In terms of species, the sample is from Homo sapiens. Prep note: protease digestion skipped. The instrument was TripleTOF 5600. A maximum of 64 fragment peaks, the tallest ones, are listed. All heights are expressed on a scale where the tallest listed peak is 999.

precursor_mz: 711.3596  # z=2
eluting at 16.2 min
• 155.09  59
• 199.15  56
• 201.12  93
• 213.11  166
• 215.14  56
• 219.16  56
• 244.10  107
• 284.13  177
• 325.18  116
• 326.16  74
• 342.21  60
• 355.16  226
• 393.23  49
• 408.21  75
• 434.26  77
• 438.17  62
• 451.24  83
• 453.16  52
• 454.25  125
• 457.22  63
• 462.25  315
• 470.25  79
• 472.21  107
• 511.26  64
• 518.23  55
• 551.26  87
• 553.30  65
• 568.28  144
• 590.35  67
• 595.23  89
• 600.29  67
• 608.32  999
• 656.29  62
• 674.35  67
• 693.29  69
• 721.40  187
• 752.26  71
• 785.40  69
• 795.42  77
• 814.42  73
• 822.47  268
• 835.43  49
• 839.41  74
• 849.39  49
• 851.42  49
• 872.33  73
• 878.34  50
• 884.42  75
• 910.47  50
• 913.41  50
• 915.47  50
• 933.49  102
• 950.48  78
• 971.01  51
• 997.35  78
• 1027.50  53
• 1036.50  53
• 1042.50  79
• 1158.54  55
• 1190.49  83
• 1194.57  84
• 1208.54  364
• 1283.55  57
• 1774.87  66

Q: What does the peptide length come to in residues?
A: 13 residues long.

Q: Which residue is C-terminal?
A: Glutamine, i.e. Q.

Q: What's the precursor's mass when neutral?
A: From (m/z − 1.00728) × 2 we get 1420.705 Da.

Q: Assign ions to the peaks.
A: 284.13: y(2) +HQ; 454.25: y(4) +VA; 511.26: y(5) +G; 608.32: y(6) +P; 721.40: y(7) +L; 822.47: y(8) +T; 950.48: y(9) +Q; 472.21: b(4); 600.29: b(5) +Q; 814.42: b(7) +TL; 933.49: y(9)-NH3; 201.12: a(2); 462.25: int PGVAH

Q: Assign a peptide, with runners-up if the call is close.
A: DLDQQTLPGVAHQ
ID confidence: secure

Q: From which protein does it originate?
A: Anion exchange protein 2 (SLC4A2, P04920), residues 388 to 400.

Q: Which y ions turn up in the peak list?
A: y2, y4, y5, y6, y7, y8 and y9.

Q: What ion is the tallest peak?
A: Peak m/z 608.32 -> y(6): the last 6 residues (PGVAHQ), charge 1+.